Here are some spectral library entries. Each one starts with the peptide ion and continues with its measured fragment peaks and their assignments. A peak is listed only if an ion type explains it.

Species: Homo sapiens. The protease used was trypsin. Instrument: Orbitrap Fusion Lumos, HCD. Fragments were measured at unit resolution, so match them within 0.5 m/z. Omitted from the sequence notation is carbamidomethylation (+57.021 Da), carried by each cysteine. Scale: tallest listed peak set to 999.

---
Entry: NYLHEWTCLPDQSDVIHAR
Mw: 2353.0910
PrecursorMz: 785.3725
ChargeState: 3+
x: [1137.55,1138.50,569.51,797.41,925.45,926.41,1040.45,175.17,1104.41,595.40,496.32,383.22,1217.48,710.38,657.33,1105.41,1218.45,843.35,908.39,1041.50,798.41,703.71,944.37]
RelativeIntensity: [999,659,447,295,254,254,251,243,226,207,204,190,182,177,164,161,153,149,143,140,139,136,135]
ann: ["y10","y10 iso1","y10++","y7","y8","b7-H2O","y9","y1","b8","y5","y4","y3","b9","y6","b5","b8 iso1","b9 iso1","b6","y8-NH3","y9 iso1","y7 iso1","b17+++","b7"]
Chance of being right: 99%